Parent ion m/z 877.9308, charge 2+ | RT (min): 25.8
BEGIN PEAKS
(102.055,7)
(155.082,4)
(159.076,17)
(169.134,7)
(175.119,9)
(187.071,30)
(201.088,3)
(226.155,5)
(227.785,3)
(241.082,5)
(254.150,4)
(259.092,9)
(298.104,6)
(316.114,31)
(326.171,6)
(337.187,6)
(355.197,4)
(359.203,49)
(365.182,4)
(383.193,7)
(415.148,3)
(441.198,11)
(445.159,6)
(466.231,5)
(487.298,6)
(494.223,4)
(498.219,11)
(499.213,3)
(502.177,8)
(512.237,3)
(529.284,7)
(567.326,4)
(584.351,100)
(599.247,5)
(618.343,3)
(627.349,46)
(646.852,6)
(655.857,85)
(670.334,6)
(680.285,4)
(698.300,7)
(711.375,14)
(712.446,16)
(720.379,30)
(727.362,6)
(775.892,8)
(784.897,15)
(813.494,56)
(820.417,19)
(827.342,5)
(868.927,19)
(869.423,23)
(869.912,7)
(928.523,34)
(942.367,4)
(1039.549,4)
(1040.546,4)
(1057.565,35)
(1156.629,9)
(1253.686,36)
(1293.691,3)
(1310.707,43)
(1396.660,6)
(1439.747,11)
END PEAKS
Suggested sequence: DAEEGPVEDTKPKPSR 0.99
Modified residues: none | Elemental formula: C73H119N21O29 | Theoretical neutral mass: 1753.8483 Da | Precursor mass error: -0.7 ppm | Matched intensity: 92% | Bond coverage: 14 of 15 | Precursor neutral mass: 1753.847 Da
Assigned peaks:
y1	175.119
y3	359.203
y4	487.298
y5	584.351
y6	712.446
y7	813.494
y8	928.523
y9	1057.565
y9²⁺	529.284
y10	1156.629
y11	1253.686
y11²⁺	627.349
y12	1310.707
y12²⁺	655.857
y13	1439.747
y13²⁺	720.379
y14²⁺	784.897
y15²⁺	820.417
b2	187.071
b3	316.114
b4	445.159
b5	502.177
b7	698.300
b8	827.342
b9	942.367
b13	1396.660
y5-NH3	567.326
y9-H2O	1039.549
y9-NH3	1040.546
y11-H2O²⁺	618.343
y12-NH3	1293.691
y12-H2O²⁺	646.852
y13-H2O²⁺	711.375
y14-H2O²⁺	775.892
b3-H2O	298.104
b7-H2O	680.285
a2	159.076
precursor-H2O²⁺	868.927
precursor-NH3²⁺	869.423
int GP	155.082
int AE	201.088
int KP	226.155
int EE-H2O	241.082
int GPV	254.150
int EE	259.092
int PVE	326.171
int EGPV	383.193
int PVED	441.198
immonium E	102.055

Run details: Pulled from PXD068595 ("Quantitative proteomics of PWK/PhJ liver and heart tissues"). Species sampled: Mus musculus. Sample details: strain: PWK/PhJ; material: heart. Proteolysis: trypsin. Instrument: Orbitrap Exploris 480; fragmentation: HCD.